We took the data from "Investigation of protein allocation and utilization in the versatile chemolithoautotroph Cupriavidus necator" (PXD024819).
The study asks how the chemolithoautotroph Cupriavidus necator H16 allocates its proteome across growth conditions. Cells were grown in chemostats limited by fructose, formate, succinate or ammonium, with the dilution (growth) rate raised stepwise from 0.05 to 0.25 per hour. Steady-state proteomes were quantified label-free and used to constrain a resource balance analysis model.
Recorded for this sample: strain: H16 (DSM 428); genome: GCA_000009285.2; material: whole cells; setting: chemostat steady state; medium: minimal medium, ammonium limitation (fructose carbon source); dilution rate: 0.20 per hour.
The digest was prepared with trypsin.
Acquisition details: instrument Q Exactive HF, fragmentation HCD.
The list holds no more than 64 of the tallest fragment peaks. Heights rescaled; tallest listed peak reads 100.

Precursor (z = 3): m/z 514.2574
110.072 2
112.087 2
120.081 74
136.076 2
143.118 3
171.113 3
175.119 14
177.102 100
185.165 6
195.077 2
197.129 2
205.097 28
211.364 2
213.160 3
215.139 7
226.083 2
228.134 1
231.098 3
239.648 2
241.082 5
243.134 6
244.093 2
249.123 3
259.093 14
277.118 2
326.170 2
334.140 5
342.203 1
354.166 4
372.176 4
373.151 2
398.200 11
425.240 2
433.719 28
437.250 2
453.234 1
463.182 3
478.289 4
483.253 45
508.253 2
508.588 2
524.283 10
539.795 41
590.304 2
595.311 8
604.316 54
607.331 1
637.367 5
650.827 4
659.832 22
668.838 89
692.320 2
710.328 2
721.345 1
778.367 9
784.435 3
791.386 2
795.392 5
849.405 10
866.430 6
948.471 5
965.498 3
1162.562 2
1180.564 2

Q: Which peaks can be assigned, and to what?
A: y1 +R 175.12, y3 +FR 478.29, y3²⁺ 239.65, y4 +E 607.33, y6 +GM 795.39, y6²⁺ 398.20, y7 +A 866.43, y7²⁺ 433.72, y8 +V 965.50, y8²⁺ 483.25, y9²⁺ +I 539.80, y10²⁺ +E 604.32, y11²⁺ +E 668.84, b2 +GF 205.10, b3 +E 334.14, b4 +E 463.18, y4-NH3 590.30, y5-NH3 721.35, y6-NH3 778.37, y7-NH3 849.41, y8-NH3 948.47, y10-H2O²⁺ 595.31, y11-H2O²⁺ 659.83, a2 177.10, precursor-H2O³⁺ 508.25, int VA-CO 143.12, int VA 171.11, int IV-CO 185.17, int IV 213.16, int EI-CO 215.14, int VAG 228.13, int EE-CO 231.10, int EE-H2O 241.08, int EI 243.13, int FE-CO 249.12, int EE 259.09, int FE 277.12, int EIV 342.20, int EEI-H2O 354.17, int EEI 372.18, immonium R-NH3 112.09, immonium F 120.08, precursor-H2O³⁺ M+1 508.59

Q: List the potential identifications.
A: GFEEIVAGMEFRR - 0.99

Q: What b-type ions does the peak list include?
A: b2, b3 and b4.

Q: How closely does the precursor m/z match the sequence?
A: The deviation from the calculated m/z of 514.2574 is 0.0 ppm.

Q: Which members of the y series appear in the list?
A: y1, y3, y4, y6, y7, y8, y9, y10 and y11.